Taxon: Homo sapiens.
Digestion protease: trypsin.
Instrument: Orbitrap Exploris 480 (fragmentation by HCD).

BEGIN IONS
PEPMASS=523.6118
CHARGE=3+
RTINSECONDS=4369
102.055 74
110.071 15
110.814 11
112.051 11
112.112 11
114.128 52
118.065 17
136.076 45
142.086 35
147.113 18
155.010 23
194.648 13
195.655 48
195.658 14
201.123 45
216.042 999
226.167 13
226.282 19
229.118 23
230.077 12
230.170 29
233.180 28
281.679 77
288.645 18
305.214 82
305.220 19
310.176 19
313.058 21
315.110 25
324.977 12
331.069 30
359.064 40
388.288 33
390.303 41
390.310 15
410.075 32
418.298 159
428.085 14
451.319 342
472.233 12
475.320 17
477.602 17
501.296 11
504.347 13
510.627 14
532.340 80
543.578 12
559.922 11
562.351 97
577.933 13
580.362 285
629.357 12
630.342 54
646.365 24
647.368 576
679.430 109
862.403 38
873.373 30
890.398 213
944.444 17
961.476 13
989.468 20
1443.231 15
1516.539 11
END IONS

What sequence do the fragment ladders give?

In neutral form, the 3+ precursor at m/z 523.6118 has a mass of 1567.814 Da.

y ladder (C-terminus first), start = water + proton (19.018):
y1 451.319: +432.301 = K(+304.21)
y2 580.362: +129.043 = E
y3 679.430: +99.068 = V
Step from the final y ion to the whole peptide (MH+): 889.39 = residues left unassigned

b ladder (N-terminus first), start = proton (1.007):
b1 418.298: +417.291 = L/I with the terminal +304.21
b2 532.340: +114.042 = N
b3 647.368: +115.028 = D
b4 890.398: +243.030 = Y(+79.97)
b5 989.468: +99.070 = V
The gap from the last b ion to the whole peptide (MH+, less water) is 561.34, which corresponds to a gap, perhaps E + K(+304.21)

Result: [+304.2071]-INDY[+79.9663]VEK[+304.2071], 1567.814 Da (calculated). These steps cannot tell L from I.

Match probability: 0.99
Assignments: 216.04 -> imm(Y(ph)) | 647.37 -> b3 | 451.32 -> y1 | 580.36 -> y2 | 890.40 -> b4 | 418.30 -> b1 | 679.43 -> y3 | 562.35 -> y2-H2O | 305.21 -> whole tag | 532.34 -> b2 | 281.68 -> y2-H2O++ | 102.06 -> imm(E) | 630.34 -> b3-NH3 | 201.12 -> internal VE-CO | 136.08 -> imm(Y) | 390.30 -> a1 | 359.06 -> internal DY[+79.9663] | 862.40 -> a4 | 873.37 -> b4-NH3 | 331.07 -> internal DY[+79.9663]-CO | 229.12 -> internal VE | 989.47 -> b5 | 961.48 -> a5 | 226.17 -> y1++ | 504.35 -> a2 | 629.36 -> b3-H2O | 230.08 -> internal ND